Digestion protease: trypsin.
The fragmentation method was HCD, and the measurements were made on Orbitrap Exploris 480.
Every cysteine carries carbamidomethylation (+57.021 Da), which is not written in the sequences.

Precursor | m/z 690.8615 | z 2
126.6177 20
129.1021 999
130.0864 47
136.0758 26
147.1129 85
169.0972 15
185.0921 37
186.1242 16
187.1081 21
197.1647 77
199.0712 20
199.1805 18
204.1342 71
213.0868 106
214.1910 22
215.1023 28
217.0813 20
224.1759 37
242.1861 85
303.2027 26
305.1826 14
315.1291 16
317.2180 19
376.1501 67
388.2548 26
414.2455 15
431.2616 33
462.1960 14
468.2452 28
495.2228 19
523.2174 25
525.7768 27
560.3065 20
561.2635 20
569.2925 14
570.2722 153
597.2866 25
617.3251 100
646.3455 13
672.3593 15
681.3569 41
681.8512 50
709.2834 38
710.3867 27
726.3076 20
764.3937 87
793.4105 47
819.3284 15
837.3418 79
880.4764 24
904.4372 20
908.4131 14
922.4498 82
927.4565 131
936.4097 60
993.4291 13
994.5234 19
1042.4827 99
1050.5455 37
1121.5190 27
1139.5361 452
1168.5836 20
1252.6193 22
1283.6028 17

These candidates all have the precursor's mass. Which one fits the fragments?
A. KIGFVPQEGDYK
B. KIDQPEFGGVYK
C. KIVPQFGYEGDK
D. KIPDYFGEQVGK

D
Matching the b and y ions to the spectrum gives 5 for A, 5 for B, 6 for C and 13 for D.

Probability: 99%
Marked peaks:
y(1)-H2O+ 129.1021
y(1)-NH3+ 130.0864
immonium Y 136.0758
y(1)+ 147.1129
PD-CO internal 185.0921
y(2)-H2O+ 186.1242
y(2)-NH3+ 187.1081
y(2)+ 204.1342
PD internal 213.0868
a(2)+ 214.1910
b(2)-H2O+ 224.1759
b(2)+ 242.1861
y(3)+ 303.2027
GEQ internal 315.1291
PDY internal 376.1501
y(4)+ 431.2616
FGEQ internal 462.1960
PDYF internal 523.2174
y(5)+ 560.3065
y(10)-H2O++ 561.2635
y(10)++ 570.2722
b(5)+ 617.3251
precursor-H2O++ 681.8512
PDYFGE internal 709.2834
b(6)+ 764.3937
y(8)+ 927.4565
y(9)+ 1042.4827
y(10)-H2O+ 1121.5190
y(10)+ 1139.5361
y(11)+ 1252.6193
Probable second peptide in the scan: VDSSNGLIEYGTK (2+), giving b(2)+ 215.1023, y(3)+ 305.1826, y(4)+ 468.2452, y(5)+ 597.2866, y(8)+ 880.4764, y(9)+ 994.5234, y(11)+ 1168.5836, y(12)+ 1283.6028